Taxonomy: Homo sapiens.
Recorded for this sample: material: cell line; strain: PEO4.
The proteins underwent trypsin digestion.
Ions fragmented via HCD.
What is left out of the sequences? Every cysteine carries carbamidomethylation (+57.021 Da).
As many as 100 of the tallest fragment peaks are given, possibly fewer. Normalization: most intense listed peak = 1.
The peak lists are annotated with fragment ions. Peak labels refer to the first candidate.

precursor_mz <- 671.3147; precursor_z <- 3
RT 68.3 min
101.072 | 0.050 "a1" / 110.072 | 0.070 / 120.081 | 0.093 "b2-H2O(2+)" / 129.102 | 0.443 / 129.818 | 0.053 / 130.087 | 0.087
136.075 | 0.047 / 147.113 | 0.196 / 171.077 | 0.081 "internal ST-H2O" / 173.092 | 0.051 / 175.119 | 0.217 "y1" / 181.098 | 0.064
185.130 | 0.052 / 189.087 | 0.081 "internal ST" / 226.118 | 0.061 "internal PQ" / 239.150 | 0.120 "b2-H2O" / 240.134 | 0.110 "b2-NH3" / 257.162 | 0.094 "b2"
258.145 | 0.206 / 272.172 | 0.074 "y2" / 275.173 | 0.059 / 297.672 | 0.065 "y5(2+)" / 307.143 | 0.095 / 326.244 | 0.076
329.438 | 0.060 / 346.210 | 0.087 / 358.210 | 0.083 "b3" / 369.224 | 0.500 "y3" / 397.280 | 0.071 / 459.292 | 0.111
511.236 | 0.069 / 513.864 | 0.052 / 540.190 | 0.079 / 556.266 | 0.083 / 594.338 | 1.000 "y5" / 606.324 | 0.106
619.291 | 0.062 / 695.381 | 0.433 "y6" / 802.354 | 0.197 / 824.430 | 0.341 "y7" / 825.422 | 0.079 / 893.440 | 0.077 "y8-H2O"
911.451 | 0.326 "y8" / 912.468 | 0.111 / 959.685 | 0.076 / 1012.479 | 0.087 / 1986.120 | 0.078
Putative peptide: QKTPGN(deam)GDGGSTSETPQPPR (strong, 90%)
Chemical formula: C81H130N26O34
Backbone bonds with an ion: 9 of 19
Precursor neutral mass: 2010.922 Da
Residues the ladder does not order: Q1-K2, P4-T12, P16-Q17